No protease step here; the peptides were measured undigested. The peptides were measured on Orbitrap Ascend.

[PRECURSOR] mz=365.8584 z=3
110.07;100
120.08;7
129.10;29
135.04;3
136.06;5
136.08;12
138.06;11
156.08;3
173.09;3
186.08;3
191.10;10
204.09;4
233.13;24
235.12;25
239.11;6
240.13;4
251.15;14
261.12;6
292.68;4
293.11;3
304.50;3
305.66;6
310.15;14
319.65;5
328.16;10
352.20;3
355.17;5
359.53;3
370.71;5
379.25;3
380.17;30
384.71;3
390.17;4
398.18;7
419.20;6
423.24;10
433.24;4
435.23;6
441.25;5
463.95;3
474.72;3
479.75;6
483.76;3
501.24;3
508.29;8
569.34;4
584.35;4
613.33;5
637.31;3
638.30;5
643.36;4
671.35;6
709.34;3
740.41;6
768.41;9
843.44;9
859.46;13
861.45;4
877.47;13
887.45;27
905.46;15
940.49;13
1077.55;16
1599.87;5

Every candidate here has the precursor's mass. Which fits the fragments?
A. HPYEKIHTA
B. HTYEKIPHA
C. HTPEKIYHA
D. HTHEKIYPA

A (HPYEKIHTA). b and y ions matched to peaks: 11 for A, 3 for B, 3 for C and 2 for D.

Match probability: 99%
What each peak is: 110.07: immonium H | 136.08: immonium Y | 173.09: y2-H2O | 191.10: y2 | 233.13: internal PY-CO | 235.12: b2 | 239.11: internal HT | 251.15: internal IH | 261.12: internal PY | 293.11: internal YE | 310.15: y3-H2O | 319.65: b5-NH3++ | 328.16: y3 | 352.20: internal IHT | 379.25: internal KIH | 380.17: b3-H2O | 384.71: b6++ | 390.17: internal PYE | 398.18: b3 | 423.24: y4-H2O | 441.25: y4 | 479.75: y8++ | 508.29: internal EKIH | 569.34: y5 | 637.31: b5-H2O | 638.30: b5-NH3 | 740.41: a6 | 768.41: b6 | 843.44: y7-H2O | 861.45: y7 | 877.47: a7 | 887.45: b7-H2O | 905.46: b7 | 940.49: y8-H2O